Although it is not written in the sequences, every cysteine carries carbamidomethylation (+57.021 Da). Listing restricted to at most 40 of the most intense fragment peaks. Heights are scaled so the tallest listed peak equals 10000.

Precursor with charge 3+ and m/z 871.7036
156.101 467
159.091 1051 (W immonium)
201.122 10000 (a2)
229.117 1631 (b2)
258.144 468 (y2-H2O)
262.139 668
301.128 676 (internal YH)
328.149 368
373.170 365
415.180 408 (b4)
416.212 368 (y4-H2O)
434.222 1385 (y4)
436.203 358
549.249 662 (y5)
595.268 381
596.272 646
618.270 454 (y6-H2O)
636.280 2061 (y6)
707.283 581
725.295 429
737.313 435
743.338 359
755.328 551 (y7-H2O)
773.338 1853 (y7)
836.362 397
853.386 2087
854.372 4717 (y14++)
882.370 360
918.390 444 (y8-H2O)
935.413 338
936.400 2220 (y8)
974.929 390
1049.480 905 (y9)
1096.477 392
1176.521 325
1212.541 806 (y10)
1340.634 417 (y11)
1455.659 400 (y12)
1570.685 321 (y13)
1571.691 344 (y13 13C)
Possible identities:
  DIEGWGM(ox)THDDKYIYHSDGTEK, 99%
PTMs: oxidation on M7
Calculated mass: 2612.1125 Da
Precursor mass error: -9.0 ppm
Taxon: Flavobacterium johnsoniae
Neutral mass: 2612.089 Da

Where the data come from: The biological source of the sample is Flavobacterium johnsoniae UW101. Sample details: strain: UW101; material: soluble fraction; extract: SDS-PAGE gel bands, trypsin digest. Peptides were generated by digestion with trypsin. The peptides were measured on Orbitrap Fusion Lumos.